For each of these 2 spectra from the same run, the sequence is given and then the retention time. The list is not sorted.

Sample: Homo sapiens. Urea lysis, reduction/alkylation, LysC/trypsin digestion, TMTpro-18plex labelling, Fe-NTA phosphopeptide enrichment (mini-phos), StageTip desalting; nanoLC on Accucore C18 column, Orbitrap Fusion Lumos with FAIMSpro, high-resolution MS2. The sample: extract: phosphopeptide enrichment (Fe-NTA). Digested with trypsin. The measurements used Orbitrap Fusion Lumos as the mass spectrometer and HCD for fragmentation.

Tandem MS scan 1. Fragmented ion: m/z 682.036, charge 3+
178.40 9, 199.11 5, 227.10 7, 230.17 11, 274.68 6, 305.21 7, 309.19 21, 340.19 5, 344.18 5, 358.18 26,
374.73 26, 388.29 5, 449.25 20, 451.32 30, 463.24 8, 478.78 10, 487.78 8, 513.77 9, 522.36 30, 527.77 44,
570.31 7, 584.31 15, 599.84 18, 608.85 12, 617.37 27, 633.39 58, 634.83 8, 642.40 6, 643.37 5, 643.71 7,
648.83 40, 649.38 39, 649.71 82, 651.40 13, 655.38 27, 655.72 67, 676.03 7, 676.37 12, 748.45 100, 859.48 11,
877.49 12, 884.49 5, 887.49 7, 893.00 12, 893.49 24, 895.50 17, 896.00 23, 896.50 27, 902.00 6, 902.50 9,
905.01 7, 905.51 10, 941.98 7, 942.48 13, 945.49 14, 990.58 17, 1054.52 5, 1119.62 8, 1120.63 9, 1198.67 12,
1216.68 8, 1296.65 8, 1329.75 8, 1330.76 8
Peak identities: {"y1 +K(+304.21)": 451.32, "y2 +A": 522.36, "y3 +E": 651.40, "y4 +P": 748.45, "y4++": 374.73, "y5 +E": 877.49, "y6 +L": 990.58, "y7 +E": 1119.62, "y9 +PL": 1329.75, "b2++ +(+304.21)-SR": 274.68, "b3++ +S(+79.97)": 358.18, "b5++ +PL": 463.24, "b6 +E": 1054.52, "b6++": 527.77, "b7++ +L": 584.31, "b8 +E": 1296.65, "b8++": 648.83, "y3-H2O": 633.39, "y5-H2O": 859.48, "b3-H3PO4": 617.37, "b3-H3PO4++": 309.19, "b6-H3PO4++": 478.78, "b8-H3PO4": 1198.67, "b8-H3PO4++": 599.84, "precursor-H3PO4+++": 649.38, "precursor-H2O+++": 676.03, "precursor-NH3+++": 676.37, "internal EP-CO": 199.11, "internal EP": 227.10, "internal PLE": 340.19, "tag ion": 305.21, "precursor-H3PO4+++ isotope": 649.71, "y7 isotope": 1120.63, "y9 isotope": 1330.76}
Top candidate: (+304.21)-SRS(+79.97)PLELEPEAK(+304.21)
Match confidence: fairly high
Retention time: 44.6 min

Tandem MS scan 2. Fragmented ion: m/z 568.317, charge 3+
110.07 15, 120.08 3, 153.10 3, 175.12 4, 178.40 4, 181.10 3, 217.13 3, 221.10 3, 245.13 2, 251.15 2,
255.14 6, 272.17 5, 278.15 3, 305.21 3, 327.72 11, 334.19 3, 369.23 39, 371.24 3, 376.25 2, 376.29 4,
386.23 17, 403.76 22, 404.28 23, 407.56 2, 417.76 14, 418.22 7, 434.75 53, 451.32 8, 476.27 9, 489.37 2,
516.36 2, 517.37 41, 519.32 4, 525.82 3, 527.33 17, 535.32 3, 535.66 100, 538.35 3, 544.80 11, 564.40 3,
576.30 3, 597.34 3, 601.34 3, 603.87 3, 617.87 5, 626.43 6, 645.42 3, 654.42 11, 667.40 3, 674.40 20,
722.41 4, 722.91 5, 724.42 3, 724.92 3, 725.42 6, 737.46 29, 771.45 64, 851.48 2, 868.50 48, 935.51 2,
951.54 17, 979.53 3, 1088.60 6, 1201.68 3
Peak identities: {"y1 +R": 175.12, "y2 +P": 272.17, "y3 +V": 371.24, "y5 +GV": 527.33, "y6 +F": 674.40, "y7 +P": 771.45, "y7++": 386.23, "y8 +P": 868.50, "y8++": 434.75, "b1 +(+304.21)-V": 404.28, "b2 +L": 517.37, "b3 +H": 654.42, "b3++": 327.72, "b4++ +T(+79.97)": 418.22, "y2-NH3": 255.14, "y8-NH3": 851.48, "y9-H3PO4": 951.54, "y9-H3PO4++": 476.27, "y10-H3PO4": 1088.60, "y10-H3PO4++": 544.80, "y11-H3PO4": 1201.68, "y11-H3PO4++": 601.34, "b4-H3PO4": 737.46, "b4-H3PO4++": 369.23, "b5-H3PO4++": 417.76, "b9-H3PO4++": 617.87, "b10-H3PO4++": 667.40, "a1": 376.29, "a2": 489.37, "a3": 626.43, "precursor-H3PO4+++": 535.66, "internal PF-CO": 217.13, "internal PF": 245.13, "internal LH": 251.15, "internal PPFGVV": 597.34, "immonium H": 110.07, "immonium F": 120.08, "tag ion": 305.21}
Top candidate: (+304.21)-VLHT(+79.97)PPFGVVPR
Match confidence: high
Retention time: 78.7 min